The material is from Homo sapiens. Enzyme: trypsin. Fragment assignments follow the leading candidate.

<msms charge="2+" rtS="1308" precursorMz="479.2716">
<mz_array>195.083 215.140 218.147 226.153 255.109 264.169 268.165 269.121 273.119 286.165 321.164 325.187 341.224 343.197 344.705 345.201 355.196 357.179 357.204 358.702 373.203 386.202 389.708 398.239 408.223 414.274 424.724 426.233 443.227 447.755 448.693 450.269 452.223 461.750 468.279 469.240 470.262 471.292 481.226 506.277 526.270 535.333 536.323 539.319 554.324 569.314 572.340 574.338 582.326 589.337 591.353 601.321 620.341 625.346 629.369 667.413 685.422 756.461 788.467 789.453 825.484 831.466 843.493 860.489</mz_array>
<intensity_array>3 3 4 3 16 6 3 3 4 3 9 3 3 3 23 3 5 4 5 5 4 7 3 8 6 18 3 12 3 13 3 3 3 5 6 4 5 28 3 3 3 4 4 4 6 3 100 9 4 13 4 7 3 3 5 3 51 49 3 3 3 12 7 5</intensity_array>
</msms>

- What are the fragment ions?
  218.147 y2
414.274 y4
471.292 y5
572.340 y6
685.422 y7
756.461 y8
843.493 y9
273.119 b3
386.202 b4
554.324 y6-H2O
667.413 y7-H2O
825.484 y9-H2O
255.109 b3-H2O
469.240 b5-H2O
470.262 precursor-H2O++
215.140 internal IT
268.165 internal PVA
325.187 internal GPVA
343.197 internal AITG
355.196 internal TGPV

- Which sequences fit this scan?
  (+57.02)-GSAITGPVAK
How sure: 0.85

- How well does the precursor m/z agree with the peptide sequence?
  From the calculated m/z, 479.2718, an error of -0.5 ppm follows.

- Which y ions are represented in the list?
  y2, y4, y5, y6, y7, y8 and y9.

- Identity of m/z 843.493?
  Ion y9 is the peak at m/z 843.493: the last 9 residues (SAITGPVAK), charge 1+.

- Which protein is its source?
  Large ribosomal subunit protein uL14 (RPL23, P62829), residues 114 to 123.